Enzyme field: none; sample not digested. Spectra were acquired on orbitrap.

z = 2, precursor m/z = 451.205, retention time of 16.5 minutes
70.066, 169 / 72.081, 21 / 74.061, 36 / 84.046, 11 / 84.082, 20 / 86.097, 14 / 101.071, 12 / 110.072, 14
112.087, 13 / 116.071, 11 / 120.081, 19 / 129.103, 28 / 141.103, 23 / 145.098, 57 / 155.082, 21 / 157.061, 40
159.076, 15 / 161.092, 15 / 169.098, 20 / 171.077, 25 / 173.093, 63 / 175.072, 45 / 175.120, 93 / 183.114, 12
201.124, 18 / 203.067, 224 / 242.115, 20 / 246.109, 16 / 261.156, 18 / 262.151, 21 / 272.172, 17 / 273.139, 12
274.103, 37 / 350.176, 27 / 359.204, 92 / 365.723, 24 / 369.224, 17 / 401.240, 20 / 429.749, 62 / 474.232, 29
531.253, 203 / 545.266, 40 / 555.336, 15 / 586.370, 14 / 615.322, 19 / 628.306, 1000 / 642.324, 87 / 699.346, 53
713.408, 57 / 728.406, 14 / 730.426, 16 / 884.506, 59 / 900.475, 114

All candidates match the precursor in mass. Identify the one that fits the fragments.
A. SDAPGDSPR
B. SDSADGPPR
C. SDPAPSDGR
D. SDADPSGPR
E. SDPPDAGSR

Option A: SDAPGDSPR. Matches (b and y ions) = 10 for A, 6 for B, 5 for C, 7 for D and 5 for E.

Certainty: high, 99%
Peak assignments: 628.306 (y6), 203.067 (b2), 531.253 (y5), 70.066 (immonium P), 175.120 (y1), 359.204 (y3), 699.346 (y7), 175.072 (a2), 274.103 (b3), 474.232 (y4), 350.176 (y7²⁺), 141.103 (AP-CO internal), 155.082 (PG internal), 169.098 (AP internal), 272.172 (y2), 246.109 (a3), 112.087 (immonium R-NH3)